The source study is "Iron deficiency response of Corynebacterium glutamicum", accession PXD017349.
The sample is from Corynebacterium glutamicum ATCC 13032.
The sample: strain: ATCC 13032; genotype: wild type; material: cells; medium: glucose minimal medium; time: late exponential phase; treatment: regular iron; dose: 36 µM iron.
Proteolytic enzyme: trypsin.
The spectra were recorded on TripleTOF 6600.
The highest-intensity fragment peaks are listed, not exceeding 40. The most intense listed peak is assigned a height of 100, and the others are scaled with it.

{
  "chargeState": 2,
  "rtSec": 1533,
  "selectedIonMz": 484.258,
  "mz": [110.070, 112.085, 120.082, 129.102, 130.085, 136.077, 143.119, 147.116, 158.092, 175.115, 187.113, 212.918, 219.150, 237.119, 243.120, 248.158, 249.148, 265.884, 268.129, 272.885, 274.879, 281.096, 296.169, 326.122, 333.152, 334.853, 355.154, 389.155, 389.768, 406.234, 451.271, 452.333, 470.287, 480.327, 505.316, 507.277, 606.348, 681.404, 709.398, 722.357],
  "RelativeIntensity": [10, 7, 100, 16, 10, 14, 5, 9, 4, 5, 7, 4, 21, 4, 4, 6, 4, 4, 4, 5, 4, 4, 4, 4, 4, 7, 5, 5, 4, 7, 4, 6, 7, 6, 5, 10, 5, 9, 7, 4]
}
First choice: FVDVTGTTK - very high
PTMs: none | Elemental formula: C43H70N10O15 | Theoretical neutral mass: 966.5022 Da | Intensity explained: 50% | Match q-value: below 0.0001 | Source protein: Large ribosomal subunit protein uL3 (rplC, Q8NT09) | Protein positions: 111-119 | Organism: Corynebacterium glutamicum | Observed mass: 966.501 Da
Fragment annotation:
mz,ion
248.158,y2
406.234,y4
507.277,y5
606.348,y6
129.102,y1-H2O
130.085,y1-NH3
219.150,a2
120.082,F immonium